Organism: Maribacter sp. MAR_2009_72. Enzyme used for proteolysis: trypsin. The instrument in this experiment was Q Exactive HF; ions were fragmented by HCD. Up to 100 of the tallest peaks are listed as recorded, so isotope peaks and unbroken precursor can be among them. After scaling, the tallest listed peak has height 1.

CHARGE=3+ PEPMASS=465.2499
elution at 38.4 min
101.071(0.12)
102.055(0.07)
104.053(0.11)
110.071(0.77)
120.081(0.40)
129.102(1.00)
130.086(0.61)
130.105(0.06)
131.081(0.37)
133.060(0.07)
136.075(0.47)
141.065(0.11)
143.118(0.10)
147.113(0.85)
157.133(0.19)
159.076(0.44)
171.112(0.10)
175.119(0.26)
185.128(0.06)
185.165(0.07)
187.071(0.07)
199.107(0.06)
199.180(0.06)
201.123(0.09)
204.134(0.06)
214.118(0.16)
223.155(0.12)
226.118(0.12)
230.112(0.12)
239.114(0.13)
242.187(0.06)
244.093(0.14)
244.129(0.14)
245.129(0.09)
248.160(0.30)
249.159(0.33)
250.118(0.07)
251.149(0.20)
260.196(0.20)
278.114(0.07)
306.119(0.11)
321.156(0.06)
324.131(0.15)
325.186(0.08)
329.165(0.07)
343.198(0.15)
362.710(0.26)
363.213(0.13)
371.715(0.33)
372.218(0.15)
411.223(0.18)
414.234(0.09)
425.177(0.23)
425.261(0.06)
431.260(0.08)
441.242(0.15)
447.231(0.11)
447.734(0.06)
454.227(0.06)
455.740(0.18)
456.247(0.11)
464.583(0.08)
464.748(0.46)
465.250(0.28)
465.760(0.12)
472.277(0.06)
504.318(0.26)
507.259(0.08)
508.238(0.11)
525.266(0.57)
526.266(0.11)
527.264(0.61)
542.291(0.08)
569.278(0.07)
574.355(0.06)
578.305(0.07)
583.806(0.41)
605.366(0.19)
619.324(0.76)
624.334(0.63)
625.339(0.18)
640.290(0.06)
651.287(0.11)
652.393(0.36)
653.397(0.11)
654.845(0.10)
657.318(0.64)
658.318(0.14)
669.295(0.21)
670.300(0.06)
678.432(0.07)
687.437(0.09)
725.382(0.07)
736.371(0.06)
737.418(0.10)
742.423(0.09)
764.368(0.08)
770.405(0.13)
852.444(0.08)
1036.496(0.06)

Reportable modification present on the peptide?
No modification to report.

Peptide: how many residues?
Its length is 12 residues.

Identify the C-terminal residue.
K (lysine).

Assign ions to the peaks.
101.071: immonium Q, 129.102: y1-H2O, 130.086: y1-NH3, 130.105: y1-H2O 13C, 136.075: immonium Y, 147.113: y1, 199.107: b4-NH3^2, 226.118: b2-H2O, 244.129: b2, 248.160: y2, 325.186: b3-H2O, 329.165: b6^2, 343.198: b3, 411.223: y3, 414.234: b4, 456.247: int(QDLV), 465.250: parent^3, 507.259: y4-H2O, 508.238: y4-NH3, 525.266: y4, 526.266: y4 13C, 542.291: b5, 624.334: y5, 625.339: y5 13C, 640.290: b6-NH3, 657.318: b6, 658.318: b6 13C, 737.418: y6, 770.405: b7, 852.444: y7

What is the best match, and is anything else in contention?
DKVAQDLVNYTK, probability 99%

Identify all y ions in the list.
y1, y2, y3, y4, y5, y6 and y7.

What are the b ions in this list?
b2, b3, b4, b5, b6 and b7.

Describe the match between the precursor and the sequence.
Calculation gives m/z 465.2489, hence an error of +2.1 ppm.

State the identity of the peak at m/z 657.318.
The peak at m/z 657.318 is b6: the first 6 residues (DKVAQD), charge 1+.